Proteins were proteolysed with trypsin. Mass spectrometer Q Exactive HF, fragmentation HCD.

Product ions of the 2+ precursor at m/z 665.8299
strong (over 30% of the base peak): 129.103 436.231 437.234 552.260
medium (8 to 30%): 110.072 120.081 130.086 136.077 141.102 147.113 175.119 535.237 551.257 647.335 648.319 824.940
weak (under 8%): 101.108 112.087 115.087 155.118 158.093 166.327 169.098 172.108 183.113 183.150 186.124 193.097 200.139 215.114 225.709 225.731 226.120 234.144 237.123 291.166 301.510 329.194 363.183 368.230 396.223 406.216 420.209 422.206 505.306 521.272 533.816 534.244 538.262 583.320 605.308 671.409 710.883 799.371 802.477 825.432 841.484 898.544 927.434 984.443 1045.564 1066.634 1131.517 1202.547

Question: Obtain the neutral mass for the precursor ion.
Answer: (m/z − 1.00728) × 2 = 1329.645 Da.

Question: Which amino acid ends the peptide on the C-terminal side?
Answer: K (lysine).

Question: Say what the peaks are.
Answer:
| m/z | ion |
|---|---|
| 147.113 | y1 |
| 234.144 | y2 |
| 291.166 | y3 |
| 422.206 | y4 |
| 521.272 | y5 |
| 799.371 | y7 |
| 927.434 | y9 |
| 984.443 | y10 |
| 1131.517 | y11 |
| 1202.547 | y12 |
| 200.139 | b2 |
| 129.103 | y1-H2O |
| 130.086 | y1-NH3 |
| 183.113 | b2-NH3 |
| 329.194 | b3-H2O |
| 101.108 | a1 |
| 120.081 | immonium F |
| 136.077 | immonium Y |

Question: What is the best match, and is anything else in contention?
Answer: {"KAFGGAYDVMGSK": "very high, 99%"}

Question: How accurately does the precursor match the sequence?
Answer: +4.9 ppm, based on a calculated m/z of 665.8266.

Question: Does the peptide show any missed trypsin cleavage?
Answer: Count: 1. Location: after K1.

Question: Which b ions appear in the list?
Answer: b2.

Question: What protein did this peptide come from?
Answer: Acyl-CoA carboxylase subunit beta (OGH68_23080, A0ABY6IAN4), residues 418 to 430.